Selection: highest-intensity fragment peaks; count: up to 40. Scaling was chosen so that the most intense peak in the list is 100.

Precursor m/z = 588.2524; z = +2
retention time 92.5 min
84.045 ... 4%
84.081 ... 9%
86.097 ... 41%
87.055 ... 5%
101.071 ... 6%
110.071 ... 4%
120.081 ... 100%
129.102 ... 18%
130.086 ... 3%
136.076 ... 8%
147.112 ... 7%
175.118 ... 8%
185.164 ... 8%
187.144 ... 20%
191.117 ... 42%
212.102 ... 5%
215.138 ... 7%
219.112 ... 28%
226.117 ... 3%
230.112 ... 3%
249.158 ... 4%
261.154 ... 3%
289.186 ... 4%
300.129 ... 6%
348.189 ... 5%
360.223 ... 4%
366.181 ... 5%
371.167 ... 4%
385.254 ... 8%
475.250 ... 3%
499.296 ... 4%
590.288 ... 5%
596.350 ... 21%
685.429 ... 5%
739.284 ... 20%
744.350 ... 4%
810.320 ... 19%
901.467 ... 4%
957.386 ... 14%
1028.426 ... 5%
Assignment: FAFAC[Methylthio]NQSNK - 99%
Modifications: methylthio (MMTS) blocking on C5; Elemental formula: C50H74N14O15S2; Precursor mass error: +0.3 ppm; Matched intensity: 63%; Bonds covered: 8 of 9; Source protein: Replication factor C subunit 4 (RFC4, P40339); Location: 140-149; Species: Saccharomyces cerevisiae; Residues the ladder does not order: N6-Q7
Ion assignments:
84.045 ... 4% "immonium Q-NH3"
84.081 ... 9% "immonium K-NH3"
86.097 ... 41% "unassigned"
87.055 ... 5% "immonium N"
101.071 ... 6% "immonium Q"
110.071 ... 4% "unassigned"
120.081 ... 100% "immonium F"
129.102 ... 18% "y1-H2O"
130.086 ... 3% "y1-NH3"
136.076 ... 8% "unassigned"
147.112 ... 7% "y1"
175.118 ... 8% "unassigned"
185.164 ... 8% "unassigned"
187.144 ... 20% "unassigned"
191.117 ... 42% "a2"
212.102 ... 5% "unassigned"
215.138 ... 7% "unassigned"
219.112 ... 28% "b2"
226.117 ... 3% "unassigned"
230.112 ... 3% "unassigned"
249.158 ... 4% "unassigned"
261.154 ... 3% "y2"
289.186 ... 4% "unassigned"
300.129 ... 6% "unassigned"
348.189 ... 5% "y3"
360.223 ... 4% "unassigned"
366.181 ... 5% "b3"
371.167 ... 4% "unassigned"
385.254 ... 8% "unassigned"
475.250 ... 3% "unassigned"
499.296 ... 4% "unassigned"
590.288 ... 5% "y5"
596.350 ... 21% "unassigned"
685.429 ... 5% "unassigned"
739.284 ... 20% "y6"
744.350 ... 4% "unassigned"
810.320 ... 19% "y7"
901.467 ... 4% "unassigned"
957.386 ... 14% "y8"
1028.426 ... 5% "y9"

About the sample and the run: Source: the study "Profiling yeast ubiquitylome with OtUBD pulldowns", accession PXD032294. Sample: Saccharomyces cerevisiae. Experimental condition: material: whole cell lysate, affinity pulldown eluate; medium: YPD; time: mid-exponential phase. The protease used was trypsin. Measured on Q Exactive.